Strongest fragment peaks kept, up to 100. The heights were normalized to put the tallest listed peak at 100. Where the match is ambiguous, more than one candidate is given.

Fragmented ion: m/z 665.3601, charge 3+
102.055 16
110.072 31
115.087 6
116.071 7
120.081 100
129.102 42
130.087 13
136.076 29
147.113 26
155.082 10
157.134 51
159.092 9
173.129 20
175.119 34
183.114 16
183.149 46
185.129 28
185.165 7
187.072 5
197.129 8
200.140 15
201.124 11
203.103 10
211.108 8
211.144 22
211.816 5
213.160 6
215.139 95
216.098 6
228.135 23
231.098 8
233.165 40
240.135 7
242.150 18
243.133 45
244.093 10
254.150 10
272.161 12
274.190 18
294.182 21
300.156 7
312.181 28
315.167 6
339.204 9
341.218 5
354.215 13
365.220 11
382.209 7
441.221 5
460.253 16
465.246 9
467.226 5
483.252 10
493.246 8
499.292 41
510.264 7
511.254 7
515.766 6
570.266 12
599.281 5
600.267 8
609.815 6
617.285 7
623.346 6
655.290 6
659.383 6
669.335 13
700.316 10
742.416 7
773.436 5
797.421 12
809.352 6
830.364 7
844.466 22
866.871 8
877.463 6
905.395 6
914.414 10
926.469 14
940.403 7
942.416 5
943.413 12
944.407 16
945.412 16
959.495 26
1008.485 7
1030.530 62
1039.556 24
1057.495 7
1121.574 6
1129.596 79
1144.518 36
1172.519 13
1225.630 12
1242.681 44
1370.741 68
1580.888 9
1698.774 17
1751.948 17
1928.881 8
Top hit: IEGGGPIGAIVADANAKGEVR [99%]
Chemical formula: C85H144N26O29
Precursor error: -0.4 ppm
Backbone bonds with an ion: 15 of 20
Residues the ladder does not order: I1-E2, G8-A9, A16-K17, G18-E19
Labelled peaks: 102.055 [imm(E)], 175.119 [y1+], 215.139 [a2+], 242.150 [internal IGA], 243.133 [b2+], 244.093 [internal EGG], 272.161 [a3+], 274.190 [y2+], 300.156 [b3+], 315.167 [internal KGE], 339.204 [internal PIGA], 341.218 [internal GAIV], 460.253 [y4+], 493.246 [b6-H2O+], 511.254 [b6+], 515.766 [y10++], 659.383 [y6+], 742.416 [y15++], 773.436 [y7+], 844.466 [y8+], 959.495 [y9+], 1030.530 [y10+], 1129.596 [y11+], 1242.681 [y12+], 1370.741 [y14+], 1580.888 [y16+], 1751.948 [y19+]

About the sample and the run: Source organism: Bacillus subtilis subsp. subtilis str. 168. Sample conditions: strain: 168. Proteins were digested with trypsin. Recorded on Q Exactive.